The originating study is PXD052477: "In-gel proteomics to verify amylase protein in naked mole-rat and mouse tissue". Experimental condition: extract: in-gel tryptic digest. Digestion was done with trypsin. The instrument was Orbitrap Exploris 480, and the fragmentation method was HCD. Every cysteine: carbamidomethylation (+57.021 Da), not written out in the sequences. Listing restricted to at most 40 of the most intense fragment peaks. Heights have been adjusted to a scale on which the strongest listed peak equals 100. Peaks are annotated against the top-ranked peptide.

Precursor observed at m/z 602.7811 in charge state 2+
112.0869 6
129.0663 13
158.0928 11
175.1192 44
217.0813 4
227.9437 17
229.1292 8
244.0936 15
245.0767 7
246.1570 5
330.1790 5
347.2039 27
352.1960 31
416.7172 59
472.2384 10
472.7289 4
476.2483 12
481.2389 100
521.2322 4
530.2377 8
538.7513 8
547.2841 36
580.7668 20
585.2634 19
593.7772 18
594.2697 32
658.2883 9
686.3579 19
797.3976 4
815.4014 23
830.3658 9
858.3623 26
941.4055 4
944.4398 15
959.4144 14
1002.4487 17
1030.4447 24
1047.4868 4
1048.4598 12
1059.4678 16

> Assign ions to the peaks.
112.0869,immonium R-NH3
129.0663,b2
158.0928,y1-NH3
175.1192,y1
217.0813,DE-CO internal
229.1292,y2-NH3
244.0936,b3
245.0767,DE internal
246.1570,y2
330.1790,y3-NH3
347.2039,y3
352.1960,y6++
416.7172,y7++
472.2384,y8-H2O++
472.7289,y8-NH3++
476.2483,y4
481.2389,y8++
530.2377,y9-NH3++
538.7513,y9++
547.2841,y5
593.7772,precursor-H2O++
594.2697,precursor-NH3++
658.2883,b6
686.3579,y6-NH3
815.4014,y7-NH3
830.3658,a8
858.3623,b8
941.4055,b9-H2O
944.4398,y8-NH3
959.4144,b9
1002.4487,a10
1030.4447,b10
1059.4678,y9-NH3

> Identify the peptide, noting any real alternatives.
GADEERAETAR [almost certain]

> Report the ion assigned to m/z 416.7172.
Assignment for m/z 416.7172: y7++, i.e. the last 7 residues (ERAETAR), charge 2+.

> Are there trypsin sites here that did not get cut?
1: after R6.